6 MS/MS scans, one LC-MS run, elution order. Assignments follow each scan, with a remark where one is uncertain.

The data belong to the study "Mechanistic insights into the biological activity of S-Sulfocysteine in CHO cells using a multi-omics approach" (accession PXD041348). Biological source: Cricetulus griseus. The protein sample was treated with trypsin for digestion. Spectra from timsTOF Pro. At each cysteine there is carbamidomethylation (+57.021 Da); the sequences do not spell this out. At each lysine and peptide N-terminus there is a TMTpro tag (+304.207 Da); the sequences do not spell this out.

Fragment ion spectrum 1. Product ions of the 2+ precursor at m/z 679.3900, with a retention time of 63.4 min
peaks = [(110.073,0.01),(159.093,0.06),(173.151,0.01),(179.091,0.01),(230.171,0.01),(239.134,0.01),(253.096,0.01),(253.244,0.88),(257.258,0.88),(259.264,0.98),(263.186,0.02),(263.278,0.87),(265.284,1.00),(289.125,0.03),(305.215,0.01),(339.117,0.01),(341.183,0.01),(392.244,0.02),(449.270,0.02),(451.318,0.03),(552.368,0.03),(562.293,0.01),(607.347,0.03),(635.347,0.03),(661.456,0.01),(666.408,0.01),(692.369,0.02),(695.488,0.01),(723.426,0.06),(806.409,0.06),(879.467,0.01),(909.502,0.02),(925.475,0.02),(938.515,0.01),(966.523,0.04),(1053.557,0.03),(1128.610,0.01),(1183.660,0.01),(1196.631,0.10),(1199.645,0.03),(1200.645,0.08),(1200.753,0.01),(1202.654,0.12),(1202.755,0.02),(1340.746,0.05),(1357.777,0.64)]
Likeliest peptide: SGWGNTK, 90%
Calculated mass: 1356.7647 Da
Observed mass: 1356.765 Da
Termini: one end was not made by the enzyme
Explained peaks:
- 723.426: y(4)
- 159.093: immonium W
- 806.409: b(5)
- 966.523: y(6)
- 635.347: b(3)
- 451.318: y(1)
- 607.347: a(3)
- 552.368: y(2)
- 449.270: b(2)
- 909.502: y(5)
- 692.369: b(4)
- 392.244: b(1)
- 305.215: whole tag
- 666.408: y(3)

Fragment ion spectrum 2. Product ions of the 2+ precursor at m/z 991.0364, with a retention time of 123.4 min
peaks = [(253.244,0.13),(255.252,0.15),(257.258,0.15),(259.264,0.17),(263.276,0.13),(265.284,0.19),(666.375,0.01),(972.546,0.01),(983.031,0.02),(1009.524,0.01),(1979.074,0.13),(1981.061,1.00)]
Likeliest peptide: DVFGAQSPFGGYK, 60%
Observed mass: 1980.058 Da
Explained peaks:
- 1981.061: parent
- 972.546: y(6)
- 666.375: b(3)
- 1009.524: b(7)

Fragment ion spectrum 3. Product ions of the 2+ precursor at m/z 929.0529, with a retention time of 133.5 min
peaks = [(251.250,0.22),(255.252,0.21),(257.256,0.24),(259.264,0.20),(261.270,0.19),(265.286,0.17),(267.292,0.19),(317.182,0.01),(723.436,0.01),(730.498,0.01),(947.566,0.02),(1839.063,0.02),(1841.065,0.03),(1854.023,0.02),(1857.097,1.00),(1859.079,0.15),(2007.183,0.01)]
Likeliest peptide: LTIVDTGIGMTK, 30%; or LTLVDTGIGMTK, 30%
Mass alone cannot separate the I and L versions.
Observed mass: 1856.091 Da
Explained peaks under the best match:
- 1857.097: parent
- 947.566: b(6)

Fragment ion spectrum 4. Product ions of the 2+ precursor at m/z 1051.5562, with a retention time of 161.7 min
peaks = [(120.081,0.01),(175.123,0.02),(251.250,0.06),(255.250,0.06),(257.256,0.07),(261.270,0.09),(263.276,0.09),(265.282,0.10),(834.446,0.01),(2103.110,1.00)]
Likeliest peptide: AMQEFMILPVGASTFR, 60%
Observed mass: 2101.098 Da
Explained peaks:
- 834.446: y(8)
- 120.081: immonium F

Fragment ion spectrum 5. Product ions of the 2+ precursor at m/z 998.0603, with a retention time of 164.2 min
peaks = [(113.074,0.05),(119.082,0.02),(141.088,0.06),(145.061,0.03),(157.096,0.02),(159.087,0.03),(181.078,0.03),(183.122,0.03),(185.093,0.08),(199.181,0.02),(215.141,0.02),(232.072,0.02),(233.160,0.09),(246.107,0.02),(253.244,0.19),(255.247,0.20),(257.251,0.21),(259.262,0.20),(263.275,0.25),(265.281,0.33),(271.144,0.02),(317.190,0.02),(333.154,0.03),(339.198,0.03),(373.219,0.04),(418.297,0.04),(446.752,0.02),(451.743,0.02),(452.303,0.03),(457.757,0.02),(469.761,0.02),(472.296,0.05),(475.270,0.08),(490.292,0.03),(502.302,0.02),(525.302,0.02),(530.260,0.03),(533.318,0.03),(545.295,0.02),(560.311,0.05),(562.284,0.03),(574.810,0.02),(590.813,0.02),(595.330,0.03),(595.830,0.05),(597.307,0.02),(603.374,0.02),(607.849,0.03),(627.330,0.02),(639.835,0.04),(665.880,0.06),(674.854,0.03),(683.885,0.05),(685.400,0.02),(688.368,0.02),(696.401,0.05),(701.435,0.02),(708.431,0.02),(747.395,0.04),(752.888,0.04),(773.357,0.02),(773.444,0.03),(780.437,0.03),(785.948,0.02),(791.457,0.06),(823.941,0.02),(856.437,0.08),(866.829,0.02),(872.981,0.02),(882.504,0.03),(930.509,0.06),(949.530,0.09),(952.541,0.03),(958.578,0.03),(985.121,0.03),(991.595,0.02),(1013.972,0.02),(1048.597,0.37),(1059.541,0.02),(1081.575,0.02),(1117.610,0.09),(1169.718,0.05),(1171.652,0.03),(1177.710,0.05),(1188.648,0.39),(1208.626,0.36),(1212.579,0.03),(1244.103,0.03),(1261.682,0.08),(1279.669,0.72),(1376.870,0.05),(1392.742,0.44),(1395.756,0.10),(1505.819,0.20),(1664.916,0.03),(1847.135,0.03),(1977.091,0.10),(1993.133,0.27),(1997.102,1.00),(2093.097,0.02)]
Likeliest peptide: LQSGTTGVCALIVGTTL, 99%
Calculated mass: 1994.1043 Da
Observed mass: 1994.106 Da
Termini: one end was not made by the enzyme
Explained peaks:
- 1279.669: b(10)
- 1392.742: b(11)
- 1048.597: b(8)
- 1208.626: b(9)
- 1505.819: b(12)
- 949.530: b(7)
- 791.457: b(5)
- 418.297: b(1)
- 773.444: b(5)-H2O
- 490.292: y(5)
- 603.374: y(6)
- 215.141: y(2)-H2O
- 246.107: SGT internal

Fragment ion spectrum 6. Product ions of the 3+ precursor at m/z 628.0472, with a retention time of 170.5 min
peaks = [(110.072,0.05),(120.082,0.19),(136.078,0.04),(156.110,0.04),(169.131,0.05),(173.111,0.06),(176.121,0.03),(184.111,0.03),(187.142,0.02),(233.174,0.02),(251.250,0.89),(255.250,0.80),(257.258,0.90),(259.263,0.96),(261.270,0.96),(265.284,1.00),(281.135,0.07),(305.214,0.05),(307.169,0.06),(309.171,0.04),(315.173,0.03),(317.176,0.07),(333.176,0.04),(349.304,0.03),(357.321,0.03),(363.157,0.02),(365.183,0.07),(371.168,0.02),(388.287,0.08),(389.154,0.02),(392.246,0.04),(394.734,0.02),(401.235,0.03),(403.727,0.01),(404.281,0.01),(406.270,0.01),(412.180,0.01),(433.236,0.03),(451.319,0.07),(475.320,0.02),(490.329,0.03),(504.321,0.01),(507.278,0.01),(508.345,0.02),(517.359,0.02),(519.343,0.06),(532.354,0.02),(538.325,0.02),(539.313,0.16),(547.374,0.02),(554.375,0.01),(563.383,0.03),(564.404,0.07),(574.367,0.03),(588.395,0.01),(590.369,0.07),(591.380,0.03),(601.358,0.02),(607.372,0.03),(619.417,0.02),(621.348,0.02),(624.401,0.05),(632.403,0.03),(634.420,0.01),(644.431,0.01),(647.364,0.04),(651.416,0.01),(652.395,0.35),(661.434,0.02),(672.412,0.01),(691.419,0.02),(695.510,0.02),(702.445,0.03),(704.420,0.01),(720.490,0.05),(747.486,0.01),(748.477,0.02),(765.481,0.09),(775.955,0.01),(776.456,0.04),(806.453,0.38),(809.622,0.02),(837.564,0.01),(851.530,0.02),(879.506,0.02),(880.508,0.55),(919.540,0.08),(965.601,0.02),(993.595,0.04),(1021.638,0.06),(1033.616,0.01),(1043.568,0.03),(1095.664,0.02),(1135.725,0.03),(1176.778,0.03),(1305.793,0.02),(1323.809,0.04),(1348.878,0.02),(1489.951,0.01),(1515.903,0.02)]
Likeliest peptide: SFLLDLLNAT[Dehydrated]GK, 85%
Calculated mass: 1881.1221 Da
Observed mass: 1881.120 Da
Explained peaks:
- 880.508: b(5)
- 652.395: b(3)
- 120.082: immonium F
- 539.313: b(2)
- 765.481: b(4)
- 451.319: y(1)
- 305.214: whole tag
- 624.401: a(3)
- 993.595: b(6)
- 392.246: b(1)
- 776.456: y(5)
- 490.329: y(2)-H2O
- 591.380: y(3)
- 508.345: y(2)
- 965.601: a(6)
- 672.412: y(10)²⁺